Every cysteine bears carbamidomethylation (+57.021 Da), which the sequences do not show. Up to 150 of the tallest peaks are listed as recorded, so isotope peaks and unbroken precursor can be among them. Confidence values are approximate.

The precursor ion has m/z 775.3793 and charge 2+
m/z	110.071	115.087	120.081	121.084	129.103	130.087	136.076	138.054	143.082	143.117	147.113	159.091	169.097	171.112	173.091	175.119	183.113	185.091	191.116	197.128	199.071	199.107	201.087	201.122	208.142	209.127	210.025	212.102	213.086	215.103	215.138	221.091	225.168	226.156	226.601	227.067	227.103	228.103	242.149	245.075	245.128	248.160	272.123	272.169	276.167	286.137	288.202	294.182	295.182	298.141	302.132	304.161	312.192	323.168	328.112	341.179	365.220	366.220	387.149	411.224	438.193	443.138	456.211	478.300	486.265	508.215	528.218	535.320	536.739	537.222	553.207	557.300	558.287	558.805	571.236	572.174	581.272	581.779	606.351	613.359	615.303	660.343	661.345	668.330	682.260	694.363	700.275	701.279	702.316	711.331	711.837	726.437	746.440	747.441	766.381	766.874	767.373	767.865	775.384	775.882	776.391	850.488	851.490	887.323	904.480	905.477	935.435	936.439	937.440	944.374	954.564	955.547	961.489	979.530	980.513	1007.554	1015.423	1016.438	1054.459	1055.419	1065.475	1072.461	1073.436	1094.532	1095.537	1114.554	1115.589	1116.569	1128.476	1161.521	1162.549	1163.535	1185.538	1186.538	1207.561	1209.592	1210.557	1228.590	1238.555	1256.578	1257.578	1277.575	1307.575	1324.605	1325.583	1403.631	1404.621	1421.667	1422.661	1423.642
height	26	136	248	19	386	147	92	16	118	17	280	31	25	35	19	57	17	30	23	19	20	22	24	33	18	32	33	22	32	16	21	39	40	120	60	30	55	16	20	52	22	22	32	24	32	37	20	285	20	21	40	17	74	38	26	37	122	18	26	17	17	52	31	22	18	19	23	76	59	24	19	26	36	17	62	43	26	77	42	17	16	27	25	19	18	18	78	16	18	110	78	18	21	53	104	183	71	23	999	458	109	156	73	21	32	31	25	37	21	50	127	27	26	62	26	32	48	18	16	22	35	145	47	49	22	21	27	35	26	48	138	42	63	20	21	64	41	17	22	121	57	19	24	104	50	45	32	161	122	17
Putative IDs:
- KPDDDEPFAGLAFK, 99%
Modifications: none | Molecular formula: C71H104N16O23 | Theoretical neutral mass: 1548.7460 Da | Precursor mass error: -1.3 ppm | Explained intensity: 67% | Bond coverage: 12 of 13 | Measured neutral mass: 1548.744 Da | Order not shown by the fragments: P7-F8
Ion assignments: p^2 at 775.38 | p^2 isotope at 775.88 | y1-H2O at 129.10 | y2 at 294.18 | y1 at 147.11 | immonium F at 120.08 | p-NH3^2 at 766.87 | y13 at 1421.67 | y8 at 850.49 | y1-NH3 at 130.09 | b10 at 1072.46 | y13 isotope at 1422.66 | y3 at 365.22 | b12 at 1256.58 | b2 at 226.16 | y13^2 at 711.33 | p-H2O^2 at 766.38 | y12 at 1324.61 | b6 at 700.28 | y13^2 isotope at 711.84 | y5 at 535.32 | y8 isotope at 851.49 | p-NH3^2 isotope at 767.37 | y11 at 1209.59 | b11 at 1185.54 | y9 at 979.53 | b5 at 571.24 | b10^2 at 536.74 | b12 isotope at 1257.58 | EP internal at 227.10 | PDDD internal at 443.14 | DE internal at 245.08 | y10 at 1094.53 | b9 at 1015.42 | b13 at 1403.63 | y6 at 606.35 | b3-H2O at 323.17 | b3 at 341.18 | GL internal at 171.11 | b2-NH3 at 209.13 | PD internal at 213.09 | b4 at 456.21 | PD-CO internal at 185.09 | DE-H2O internal at 227.07 | PDD internal at 328.11 | y12-NH3 at 1307.58 | b10-NH3^2 at 528.22 | y4 at 478.30 | EP-CO internal at 199.11 | b10-NH3 at 1055.42 | PF internal at 245.13 | y10 isotope at 1095.54 | b12-H2O at 1238.56 | b11 isotope at 1186.54 | AGL internal at 242.15 | immonium F isotope at 121.08 | b9^2 at 508.22 | b13^2 at 702.32 | b2-H2O at 208.14 | b6-H2O at 682.26 | y3 isotope at 366.22 | a12 at 1228.59 | GL-CO internal at 143.12 | b4-H2O at 438.19 | b10-H2O at 1054.46 | b6 isotope at 701.28

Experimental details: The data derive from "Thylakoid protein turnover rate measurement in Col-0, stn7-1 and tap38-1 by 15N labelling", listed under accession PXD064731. Sample species: Arabidopsis thaliana. Sample conditions: strain: Col-0; genotype: wild type; treatment: 15N metabolic labelling. The proteins underwent trypsin digestion. Fragmentation was carried out by HCD, with Orbitrap Exploris 240 as the instrument.